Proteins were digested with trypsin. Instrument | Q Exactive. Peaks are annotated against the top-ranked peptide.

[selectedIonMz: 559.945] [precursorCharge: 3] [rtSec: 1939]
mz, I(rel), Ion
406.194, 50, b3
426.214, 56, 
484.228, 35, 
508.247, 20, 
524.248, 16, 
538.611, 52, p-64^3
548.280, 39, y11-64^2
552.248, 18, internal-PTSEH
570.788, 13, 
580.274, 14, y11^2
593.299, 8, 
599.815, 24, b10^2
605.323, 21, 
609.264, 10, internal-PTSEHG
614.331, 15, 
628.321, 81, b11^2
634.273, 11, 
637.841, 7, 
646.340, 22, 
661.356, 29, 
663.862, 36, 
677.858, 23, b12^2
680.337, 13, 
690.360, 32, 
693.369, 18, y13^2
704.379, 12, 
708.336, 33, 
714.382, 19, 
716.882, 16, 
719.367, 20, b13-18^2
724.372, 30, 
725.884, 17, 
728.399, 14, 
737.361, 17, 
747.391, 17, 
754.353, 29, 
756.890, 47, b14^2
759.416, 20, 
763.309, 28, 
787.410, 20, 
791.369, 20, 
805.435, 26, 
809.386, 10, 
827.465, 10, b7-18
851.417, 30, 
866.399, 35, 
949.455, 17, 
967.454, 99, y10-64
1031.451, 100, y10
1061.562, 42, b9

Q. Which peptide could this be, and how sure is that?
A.
1. YELLKPTSEHGVTGM[+15.9949] (confidence 0.99)

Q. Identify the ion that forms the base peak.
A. That peak, m/z 1031.451, is y10: the last 10 residues (PTSEHGVTGM), charge 1+.

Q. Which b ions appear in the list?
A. b3, b9, b10, b11, b12 and b14.

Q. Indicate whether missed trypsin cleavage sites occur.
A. It has none.

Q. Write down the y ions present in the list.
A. y10, y11 and y13.